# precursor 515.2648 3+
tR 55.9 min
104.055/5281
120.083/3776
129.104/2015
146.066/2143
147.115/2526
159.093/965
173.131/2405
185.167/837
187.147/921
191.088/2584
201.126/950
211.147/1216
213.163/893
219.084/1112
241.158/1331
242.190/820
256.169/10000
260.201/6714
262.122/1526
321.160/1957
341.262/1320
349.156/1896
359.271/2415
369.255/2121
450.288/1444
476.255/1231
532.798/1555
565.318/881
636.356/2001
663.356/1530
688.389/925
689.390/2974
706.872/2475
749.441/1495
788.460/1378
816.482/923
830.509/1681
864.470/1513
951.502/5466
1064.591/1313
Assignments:
- immonium M, 104.055
- immonium F, 120.083
- a2, 191.088
- b2, 219.084
- int GGF, 262.122
- int SGGF, 349.156
- y3, 450.288
- y8++, 476.255
- y9++, 532.798
- y4, 565.318
- y5, 636.356
- y12++, 663.356
- y13++, 706.872
- y6, 749.441
- y7, 864.470
- y8, 951.502
- y9, 1064.591
Proposed peptides: {"MSGGFISDIADKFR": 0.99}
Modified residues: none
Chemical formula: C68H106N18O21S
Precursor error: +14.6 ppm
Matched intensity: 43%
Specificity: one end was not made by the enzyme
Stretches of unproven order: G3-F5, K12-R14

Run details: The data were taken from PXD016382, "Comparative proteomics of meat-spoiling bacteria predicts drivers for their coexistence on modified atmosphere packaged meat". Sample details: material: bacterial cells; medium: meat simulation medium; time: exponential growth phase. Protein cleavage by trypsin. Peptides were fragmented with HCD and the spectra were recorded on Q Exactive HF-X.